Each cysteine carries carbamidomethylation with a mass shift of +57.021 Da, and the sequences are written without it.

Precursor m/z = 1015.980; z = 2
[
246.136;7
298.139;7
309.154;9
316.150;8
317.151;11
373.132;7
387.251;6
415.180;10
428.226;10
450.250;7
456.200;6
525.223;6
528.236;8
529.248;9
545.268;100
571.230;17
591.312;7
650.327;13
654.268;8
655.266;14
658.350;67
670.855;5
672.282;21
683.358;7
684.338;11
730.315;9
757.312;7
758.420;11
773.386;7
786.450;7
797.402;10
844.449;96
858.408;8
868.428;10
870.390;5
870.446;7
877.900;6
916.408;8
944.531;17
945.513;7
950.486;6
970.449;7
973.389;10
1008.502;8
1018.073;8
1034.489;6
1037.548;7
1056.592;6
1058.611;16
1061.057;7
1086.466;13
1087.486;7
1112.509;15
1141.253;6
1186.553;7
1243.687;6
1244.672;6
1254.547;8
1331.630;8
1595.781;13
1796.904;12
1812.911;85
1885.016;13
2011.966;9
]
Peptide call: TVDLSGQAFDEAFAEFQR - highly likely
Calculated mass: 2029.9381 Da
Cleavages seen: 7 of 17
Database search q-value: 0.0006
Taxon: Mus musculus
Residues whose order the peaks leave open: T1-D3, L4-F9, A14-E15, F16-R18
Annotation: 450.250 y3+ +FQR, 650.327 y5+ +AE, 797.402 y6+ +F, 868.428 y7+ +A, 1112.509 y9+ +DE, 858.408 y15++, 316.150 b3+ +TVD, 1034.489 b10+, 298.139 b3-H2O+

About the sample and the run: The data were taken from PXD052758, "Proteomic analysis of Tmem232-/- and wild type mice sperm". Source organism: Mus musculus. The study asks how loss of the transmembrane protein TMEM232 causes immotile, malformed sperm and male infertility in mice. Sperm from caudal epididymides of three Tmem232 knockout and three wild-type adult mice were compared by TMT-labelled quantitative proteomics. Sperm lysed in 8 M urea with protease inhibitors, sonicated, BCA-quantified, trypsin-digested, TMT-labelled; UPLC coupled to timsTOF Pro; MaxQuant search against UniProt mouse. Proteolysis: trypsin. What were the spectra measured on? timsTOF Pro. Note that fragments of known charge are reported as if singly charged.